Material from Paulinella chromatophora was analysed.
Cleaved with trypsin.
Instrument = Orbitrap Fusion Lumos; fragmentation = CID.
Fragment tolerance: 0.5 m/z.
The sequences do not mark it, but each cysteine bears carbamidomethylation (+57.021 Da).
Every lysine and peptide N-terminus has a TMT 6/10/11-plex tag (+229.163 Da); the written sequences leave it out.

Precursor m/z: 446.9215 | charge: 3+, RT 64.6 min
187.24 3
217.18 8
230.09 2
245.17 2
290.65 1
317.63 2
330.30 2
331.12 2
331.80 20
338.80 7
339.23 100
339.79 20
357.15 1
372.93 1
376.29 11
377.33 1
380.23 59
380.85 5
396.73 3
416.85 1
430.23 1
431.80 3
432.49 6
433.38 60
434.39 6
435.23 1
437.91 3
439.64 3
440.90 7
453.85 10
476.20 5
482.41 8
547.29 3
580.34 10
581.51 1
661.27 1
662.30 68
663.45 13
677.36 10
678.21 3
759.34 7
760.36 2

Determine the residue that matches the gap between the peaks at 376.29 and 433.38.
Gap: 57.09 | Match: glycine (G) | Residue mass: 57.02

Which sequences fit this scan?
VM[+15.9949]ADPFGK, 0.99

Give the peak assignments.
339.23 is y4²⁺ | 662.30 is b4 | 433.38 is y2 | 380.23 is b5²⁺ | 331.80 is b4²⁺ | 663.45 is b4 M+1 | 376.29 is y1 | 453.85 is b6²⁺ | 580.34 is y3 | 677.36 is y4 | 217.18 is y2²⁺ | 482.41 is b7²⁺ | 440.90 is p-H2O³⁺ | 759.34 is b5 | 434.39 is y2 M+1 | 432.49 is y6²⁺ | 476.20 is b2 | 396.73 is y5²⁺ | 678.21 is y4 M+1 | 547.29 is b3 | 760.36 is b5 M+1 | 377.33 is y1 M+1 | 581.51 is y3 M+1